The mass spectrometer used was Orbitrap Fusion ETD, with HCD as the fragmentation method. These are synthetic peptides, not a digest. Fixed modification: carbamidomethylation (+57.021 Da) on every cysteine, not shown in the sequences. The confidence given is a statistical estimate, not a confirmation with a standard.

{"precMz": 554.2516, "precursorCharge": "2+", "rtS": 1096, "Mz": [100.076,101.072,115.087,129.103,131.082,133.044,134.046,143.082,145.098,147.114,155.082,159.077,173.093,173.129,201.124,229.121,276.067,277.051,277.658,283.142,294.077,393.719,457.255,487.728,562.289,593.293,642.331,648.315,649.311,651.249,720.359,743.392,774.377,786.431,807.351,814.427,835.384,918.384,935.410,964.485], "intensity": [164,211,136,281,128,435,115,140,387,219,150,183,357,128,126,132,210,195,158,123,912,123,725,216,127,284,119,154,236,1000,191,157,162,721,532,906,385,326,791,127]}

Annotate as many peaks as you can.
134.05	y1 +D
294.08	y2 +C
651.25	y5 +PPY
807.35	y6 +R
935.41	y7 +Q
173.09	b2 +AT
457.26	b4 +QR
277.66	b5^2 +P
814.43	b7 +PY
487.73	b8^2 +C
276.07	y2-18
918.38	y7-17
155.08	b2-18
283.14	b3-18
145.10	a2
786.43	a7
101.07	immonium Q
133.04	immonium C(cam)

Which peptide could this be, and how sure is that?
1) ATQRPPYCD | high, 99%

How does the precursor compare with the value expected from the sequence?
The theoretical m/z is 554.2480, which gives an error of +6.5 ppm.

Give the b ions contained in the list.
b2, b4, b5, b7 and b8.

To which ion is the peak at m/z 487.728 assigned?
Peak m/z 487.728 -> b8^2: the first 8 residues (ATQRPPYC), charge 2+.

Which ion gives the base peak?
m/z 651.249 is identified as y5, representing the last 5 residues (PPYCD), charge 1+.